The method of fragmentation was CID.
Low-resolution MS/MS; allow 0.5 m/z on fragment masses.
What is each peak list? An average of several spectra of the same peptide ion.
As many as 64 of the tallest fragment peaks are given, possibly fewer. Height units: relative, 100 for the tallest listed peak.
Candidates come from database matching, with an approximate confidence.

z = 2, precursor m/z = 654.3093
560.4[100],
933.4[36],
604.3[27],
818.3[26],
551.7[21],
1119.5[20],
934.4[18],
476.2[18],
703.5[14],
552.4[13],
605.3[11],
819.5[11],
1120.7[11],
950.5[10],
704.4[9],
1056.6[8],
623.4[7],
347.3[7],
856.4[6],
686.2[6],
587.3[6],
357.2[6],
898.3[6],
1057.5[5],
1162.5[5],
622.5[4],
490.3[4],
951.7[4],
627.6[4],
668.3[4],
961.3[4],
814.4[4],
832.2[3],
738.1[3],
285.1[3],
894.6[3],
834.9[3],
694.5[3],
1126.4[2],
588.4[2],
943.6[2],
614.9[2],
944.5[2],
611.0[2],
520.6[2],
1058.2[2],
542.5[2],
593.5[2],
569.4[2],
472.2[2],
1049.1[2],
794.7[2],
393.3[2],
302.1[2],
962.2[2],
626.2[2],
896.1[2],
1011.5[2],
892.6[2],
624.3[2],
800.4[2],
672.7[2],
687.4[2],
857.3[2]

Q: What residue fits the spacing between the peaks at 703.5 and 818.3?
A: That is a gap of 114.8, so it matches aspartate (D) (residue mass 115.0).

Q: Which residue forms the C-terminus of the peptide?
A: It is lysine (K).

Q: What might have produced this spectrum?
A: STWDDVQESLK
Probability: 99%

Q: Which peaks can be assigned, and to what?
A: y3 (347.3), b3-H2O (357.2), b4-H2O (472.2), y4 (476.2), b4 (490.3), y9++ (560.4), y5 (604.3), y6 (703.5), y7-H2O (800.4), b7-H2O (814.4), y7 (818.3), b7 (832.2), y8 (933.4), y8 M+1 (934.4), b8 (961.3), b8 M+1 (962.2), y9 (1119.5), y9 M+1 (1120.7)